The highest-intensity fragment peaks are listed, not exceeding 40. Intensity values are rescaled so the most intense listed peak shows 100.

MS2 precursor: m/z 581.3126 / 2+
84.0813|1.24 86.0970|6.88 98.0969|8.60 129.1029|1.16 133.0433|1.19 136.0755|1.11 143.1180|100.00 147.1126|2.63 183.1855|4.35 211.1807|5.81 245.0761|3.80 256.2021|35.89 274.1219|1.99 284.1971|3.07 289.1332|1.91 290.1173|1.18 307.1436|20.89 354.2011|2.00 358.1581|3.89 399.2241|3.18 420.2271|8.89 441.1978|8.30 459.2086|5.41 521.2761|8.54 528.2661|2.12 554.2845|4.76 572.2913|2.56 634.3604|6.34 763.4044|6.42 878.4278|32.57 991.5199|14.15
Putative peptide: (cam)-ILDELTLC(cam)K
P(correct): 0.90
Mods: carbamidomethylation on the N-terminus and carbamidomethylation on C8 | Elemental formula: C50H88N12O17S | Error: -0.4 ppm | Matched intensity: 88% | Cleavages seen: 8 of 8 | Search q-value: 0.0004 | Measured neutral mass: 1160.611 Da | Order not shown by the fragments: none
Annotated peaks:
  143.1180 a1
  256.2021 a2
  878.4278 y7
  307.1436 y2
  991.5199 y8
  420.2271 y3
  521.2761 y4
  86.0970 immonium L/I
  763.4044 y6
  634.3604 y5
  459.2086 internal DELT
  358.1581 internal LDE
  245.0761 internal DE
  399.2241 b3
  284.1971 b2
  147.1126 y1
  528.2661 b4
  274.1219 internal LC(cam)
  289.1332 y2-H2O
  84.0813 immonium K-NH3
  133.0433 immonium C(cam)
  290.1173 y2-NH3
  129.1029 y1-H2O

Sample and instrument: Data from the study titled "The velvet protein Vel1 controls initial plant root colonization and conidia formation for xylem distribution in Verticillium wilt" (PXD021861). The material is from Verticillium dahliae JR2. Sample conditions: strain: JR2; material: mycelium; medium: potato dextrose medium; time: 72 h growth; extract: GFP-Trap affinity pull-down. The digestion used trypsin. Source instrument: Q Exactive HF. Charge deconvolution was applied to those fragments whose charge was readable.